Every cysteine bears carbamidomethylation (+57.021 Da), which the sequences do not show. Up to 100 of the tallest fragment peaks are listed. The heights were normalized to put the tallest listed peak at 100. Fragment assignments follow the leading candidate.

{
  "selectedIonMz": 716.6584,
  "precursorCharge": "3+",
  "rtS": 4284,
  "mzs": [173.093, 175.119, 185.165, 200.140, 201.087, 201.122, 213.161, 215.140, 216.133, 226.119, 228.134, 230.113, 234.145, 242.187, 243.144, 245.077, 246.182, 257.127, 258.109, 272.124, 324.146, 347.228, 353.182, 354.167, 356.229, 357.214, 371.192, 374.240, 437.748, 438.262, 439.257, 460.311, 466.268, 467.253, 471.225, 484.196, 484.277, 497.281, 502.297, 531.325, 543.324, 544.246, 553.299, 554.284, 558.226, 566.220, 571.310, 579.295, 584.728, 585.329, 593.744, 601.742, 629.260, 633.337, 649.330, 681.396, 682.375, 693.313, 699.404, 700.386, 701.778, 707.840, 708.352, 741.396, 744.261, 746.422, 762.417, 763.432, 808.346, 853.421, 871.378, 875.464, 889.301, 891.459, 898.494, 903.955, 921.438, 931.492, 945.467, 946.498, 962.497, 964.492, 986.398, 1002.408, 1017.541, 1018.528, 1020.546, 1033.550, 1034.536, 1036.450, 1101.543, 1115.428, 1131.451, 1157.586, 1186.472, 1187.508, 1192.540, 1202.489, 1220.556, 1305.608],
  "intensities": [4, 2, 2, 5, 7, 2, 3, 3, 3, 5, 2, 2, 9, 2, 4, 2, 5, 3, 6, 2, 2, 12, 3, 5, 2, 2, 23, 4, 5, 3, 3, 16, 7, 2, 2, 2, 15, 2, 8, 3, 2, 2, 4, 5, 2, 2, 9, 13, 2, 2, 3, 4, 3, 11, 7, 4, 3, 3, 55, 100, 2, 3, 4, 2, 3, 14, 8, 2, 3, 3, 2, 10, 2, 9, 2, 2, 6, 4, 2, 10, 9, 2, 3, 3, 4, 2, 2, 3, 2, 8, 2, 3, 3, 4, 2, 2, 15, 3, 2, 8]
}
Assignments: [(246.18, "y2"), (374.24, "y3"), (502.30, "y4"), (649.33, "y5"), (762.42, "y6"), (891.46, "y7"), (962.50, "y8"), (1033.55, "y9"), (243.14, "b2"), (871.38, "b9"), (986.40, "b10"), (1115.43, "b11"), (558.23, "b11(2+)"), (1186.47, "b12"), (593.74, "b12(2+)"), (629.26, "b13(2+)"), (356.23, "y3-18"), (357.21, "y3-17"), (898.49, "y8-64"), (945.47, "y8-17"), (226.12, "b2-17"), (584.73, "b12-18(2+)")]
Peptide call: KNPGMGNGDDEAAELM(+15.99)QQVK - leaning, 70%; KNPGM(+15.99)GNGDDEAAELMQQVK - doubtful, 20%
The site of the modification is ambiguous.
Precursor neutral mass: 2146.953 Da

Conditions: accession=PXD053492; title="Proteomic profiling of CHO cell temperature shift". The specimen is from Cricetulus griseus. Conditions of this sample: strain: CHO-K1 (monoclonal antibody producing); material: cells; medium: SFM-II; treatment: 37 °C (no shift). The digesting enzyme was trypsin. Which instrument and fragmentation? Orbitrap Eclipse and HCD.